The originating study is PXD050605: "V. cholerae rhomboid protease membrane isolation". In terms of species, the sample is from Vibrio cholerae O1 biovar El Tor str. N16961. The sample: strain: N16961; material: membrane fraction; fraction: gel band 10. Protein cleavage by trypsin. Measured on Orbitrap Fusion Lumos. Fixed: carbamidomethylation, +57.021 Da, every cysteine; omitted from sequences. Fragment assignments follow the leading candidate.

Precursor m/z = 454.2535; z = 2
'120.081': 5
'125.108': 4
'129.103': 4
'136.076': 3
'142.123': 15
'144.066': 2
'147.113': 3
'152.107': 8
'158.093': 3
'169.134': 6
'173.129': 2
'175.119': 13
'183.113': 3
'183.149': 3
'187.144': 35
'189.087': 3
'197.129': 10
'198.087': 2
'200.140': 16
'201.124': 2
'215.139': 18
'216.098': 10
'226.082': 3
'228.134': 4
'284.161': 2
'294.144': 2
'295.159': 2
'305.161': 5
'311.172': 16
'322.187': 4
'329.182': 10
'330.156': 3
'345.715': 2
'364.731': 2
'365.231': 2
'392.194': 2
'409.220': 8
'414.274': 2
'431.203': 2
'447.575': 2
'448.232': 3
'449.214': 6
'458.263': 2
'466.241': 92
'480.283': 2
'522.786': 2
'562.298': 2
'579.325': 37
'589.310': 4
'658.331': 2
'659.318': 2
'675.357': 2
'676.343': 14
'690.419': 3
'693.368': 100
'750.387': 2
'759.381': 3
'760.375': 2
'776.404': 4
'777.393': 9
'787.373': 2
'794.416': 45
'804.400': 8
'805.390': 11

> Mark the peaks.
{"Imm-F": 120.081, "y1-NH3+": 158.093, "y1+": 175.119, "a2+": 187.144, "b2-H2O+": 197.129, "internal TN-H2O": 198.087, "internal NI-CO": 200.140, "b2+": 215.139, "internal TN": 216.098, "internal NI": 228.134, "y2-NH3+": 305.161, "b3-H2O+": 311.172, "y2+": 322.187, "b3+": 329.182, "y3-NH3+": 392.194, "y3+": 409.220, "y4-H2O+": 448.232, "y4-NH3+": 449.214, "y4+": 466.241, "y5-NH3+": 562.298, "y5+": 579.325, "y6-H2O+": 675.357, "y6-NH3+": 676.343, "y6+": 693.368, "y7-H2O+": 776.404, "y7-NH3+": 777.393, "y7+": 794.416}

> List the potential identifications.
1. LTNIGSFR, secure

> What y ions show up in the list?
y1, y2, y3, y4, y5, y6 and y7.

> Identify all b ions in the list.
b2 and b3.